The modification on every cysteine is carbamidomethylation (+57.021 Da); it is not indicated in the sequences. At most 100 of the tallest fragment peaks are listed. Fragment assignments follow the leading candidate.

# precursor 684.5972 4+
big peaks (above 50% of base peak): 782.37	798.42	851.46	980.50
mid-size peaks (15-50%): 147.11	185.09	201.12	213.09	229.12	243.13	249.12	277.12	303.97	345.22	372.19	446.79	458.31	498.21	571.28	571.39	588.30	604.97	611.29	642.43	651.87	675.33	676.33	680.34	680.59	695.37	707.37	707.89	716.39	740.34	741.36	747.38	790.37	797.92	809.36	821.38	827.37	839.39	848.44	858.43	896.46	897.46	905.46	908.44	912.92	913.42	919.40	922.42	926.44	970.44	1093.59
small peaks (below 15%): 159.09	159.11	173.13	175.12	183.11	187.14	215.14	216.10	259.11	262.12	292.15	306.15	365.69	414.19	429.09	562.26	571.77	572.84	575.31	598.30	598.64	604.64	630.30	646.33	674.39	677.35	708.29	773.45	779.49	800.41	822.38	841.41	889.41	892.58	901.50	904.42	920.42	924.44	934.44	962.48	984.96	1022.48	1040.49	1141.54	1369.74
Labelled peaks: {"y1 +R": 175.12, "y3 +LG": 345.22, "y4 +I": 458.31, "y5 +L": 571.39, "y6 +A": 642.43, "y7 +H": 779.49, "y8 +I": 892.58, "y8++": 446.79, "y10++ +HD": 572.84, "y12++ +GT": 651.87, "y13++ +E": 716.39, "y14++ +Y": 797.92, "y15++ +T": 848.44, "y16++ +N": 905.46, "b4": 498.21, "b5 +L": 611.29, "b5++": 306.15, "b6 +E": 740.34, "b7 +S": 827.37, "b7++": 414.19, "b8 +V": 926.44, "b9 +N": 1040.49, "b10 +T": 1141.54, "y13-NH3++": 707.89, "y16-H2O++": 896.46, "b7-H2O": 809.36, "b8-H2O": 908.44, "b9-H2O": 1022.48, "b10-H2O++": 562.26, "precursor-NH3++++": 680.34, "precursor-NH3++++ iso1": 680.59, "y14++ iso1": 798.42}
Putative IDs:
* HVM(+15.99)NLESVNTYEGTHDIHALILGR	0.99
Elemental formula: C118H187N35O38S | Theoretical neutral mass: 2734.3497 Da | Share of listed intensity explained: 35% | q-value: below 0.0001 | Protein: Glutaryl-CoA dehydrogenase, mitochondrial (GCDH, Q2KHZ9) | Location: 403-426 | Organism: Bos taurus | Neutral mass: 2734.360 Da | Residues the ladder does not order: H1-N4, G13-T14, H15-D16, L22-G23
Likely co-fragmented peptide: EFIEGVSQFSVK [z=2] - y1 147.11, b2 277.12, y6 695.37, y8 851.46, y9 980.50, y10 1093.59

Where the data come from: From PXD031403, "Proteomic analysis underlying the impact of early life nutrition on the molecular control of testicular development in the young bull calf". The sample is from Bos taurus. Testis tissue homogenized, digested with PreOmics iST kit; label-free DDA on Q Exactive HF-X with M-Class UPLC, C18 column, 85 min gradient. Recorded for this sample: material: testes parenchyma. Cleavage enzyme: trypsin. Precursors were fragmented using HCD.